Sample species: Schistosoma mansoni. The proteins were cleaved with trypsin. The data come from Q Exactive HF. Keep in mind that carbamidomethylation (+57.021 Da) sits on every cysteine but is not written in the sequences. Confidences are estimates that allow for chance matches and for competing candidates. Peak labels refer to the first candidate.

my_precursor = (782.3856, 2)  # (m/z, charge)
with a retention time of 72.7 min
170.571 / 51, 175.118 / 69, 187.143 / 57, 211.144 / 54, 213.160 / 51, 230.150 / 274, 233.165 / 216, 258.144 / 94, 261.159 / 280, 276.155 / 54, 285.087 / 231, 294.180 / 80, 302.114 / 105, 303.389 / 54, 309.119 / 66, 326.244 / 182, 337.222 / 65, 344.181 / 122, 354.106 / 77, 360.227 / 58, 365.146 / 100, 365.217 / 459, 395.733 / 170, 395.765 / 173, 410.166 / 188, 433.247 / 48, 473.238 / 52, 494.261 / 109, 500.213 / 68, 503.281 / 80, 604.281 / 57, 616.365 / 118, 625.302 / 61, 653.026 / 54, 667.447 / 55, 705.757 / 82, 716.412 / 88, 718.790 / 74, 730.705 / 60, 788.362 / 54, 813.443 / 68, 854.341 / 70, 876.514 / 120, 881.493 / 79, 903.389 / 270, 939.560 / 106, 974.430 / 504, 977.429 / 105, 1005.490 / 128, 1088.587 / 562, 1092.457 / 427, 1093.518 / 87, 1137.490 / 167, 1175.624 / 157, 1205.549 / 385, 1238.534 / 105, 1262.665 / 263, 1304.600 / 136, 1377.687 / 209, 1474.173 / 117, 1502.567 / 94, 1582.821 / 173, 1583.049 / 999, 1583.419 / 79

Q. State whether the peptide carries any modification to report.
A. No, none.

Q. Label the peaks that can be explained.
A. y2 +EK = 276.155 | y4 +NL = 503.281 | y5 +I = 616.365 | y7 +FL = 876.514 | y9 +PD = 1088.587 | y10 +S = 1175.624 | y11 +S = 1262.665 | y12 +D = 1377.687 | b2 +WD = 302.114 | y2-H2O = 258.144

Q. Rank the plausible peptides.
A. WDSSPDFLINLEK
Estimated confidence: high, 99%
Likely co-fragmented peptide: IFVLDEADQMLDR (2+, m/z 782.89): y1 = 175.118 | b2 = 261.159 | b3 = 360.227 | y8 = 977.429 | y9 = 1092.457 | y10 = 1205.549